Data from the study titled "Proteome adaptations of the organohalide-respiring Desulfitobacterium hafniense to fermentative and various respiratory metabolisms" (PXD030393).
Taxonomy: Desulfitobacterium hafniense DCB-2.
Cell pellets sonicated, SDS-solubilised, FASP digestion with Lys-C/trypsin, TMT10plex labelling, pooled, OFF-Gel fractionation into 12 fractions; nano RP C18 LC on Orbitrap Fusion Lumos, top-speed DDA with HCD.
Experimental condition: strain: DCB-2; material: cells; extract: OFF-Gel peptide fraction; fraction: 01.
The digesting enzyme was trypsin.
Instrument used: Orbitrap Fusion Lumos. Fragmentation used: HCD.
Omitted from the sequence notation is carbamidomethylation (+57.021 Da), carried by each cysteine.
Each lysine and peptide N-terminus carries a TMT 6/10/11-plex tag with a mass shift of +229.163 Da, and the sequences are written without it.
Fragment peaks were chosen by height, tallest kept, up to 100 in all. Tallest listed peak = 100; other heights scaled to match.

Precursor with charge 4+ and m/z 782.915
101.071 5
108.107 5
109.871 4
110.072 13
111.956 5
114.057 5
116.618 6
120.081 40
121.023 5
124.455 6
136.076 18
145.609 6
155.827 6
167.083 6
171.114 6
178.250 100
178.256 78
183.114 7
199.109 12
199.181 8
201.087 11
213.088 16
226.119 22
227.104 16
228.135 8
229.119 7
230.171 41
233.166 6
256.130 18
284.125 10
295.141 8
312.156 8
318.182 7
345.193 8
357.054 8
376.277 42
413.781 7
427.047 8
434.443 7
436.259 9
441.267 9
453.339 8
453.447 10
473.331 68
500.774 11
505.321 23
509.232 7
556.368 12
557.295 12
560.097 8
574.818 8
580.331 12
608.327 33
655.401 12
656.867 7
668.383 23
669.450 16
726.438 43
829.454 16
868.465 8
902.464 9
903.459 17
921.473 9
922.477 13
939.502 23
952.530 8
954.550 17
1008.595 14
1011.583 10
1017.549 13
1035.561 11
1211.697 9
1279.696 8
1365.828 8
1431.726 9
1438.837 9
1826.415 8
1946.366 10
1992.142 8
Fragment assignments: 101.071 (immonium Q); 136.076 (immonium Y); 230.171 (tag ion); 376.277 (y1); 505.321 (y2); 556.368 (b4); 574.818 (y8-H2O²⁺); 668.383 (y3); 669.450 (b5); 868.465 (y5); 922.477 (y6-NH3); 939.502 (y6); 954.550 (b8-CH4SO)
Interpretation: VVAGLDSM[+15.9949]VM[+15.9949]GETQILGQVAEAYEK 90%
Modifications: oxidation on M8 and oxidation on M10 | Calculated monoisotopic mass: 3127.6187 Da | Share of listed intensity explained: 21% | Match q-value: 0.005 | Taxon: Desulfitobacterium hafniense | Precursor neutral mass: 3127.631 Da | Order not fixed by the main ion series: V1-G4, D6-V19, E21-A22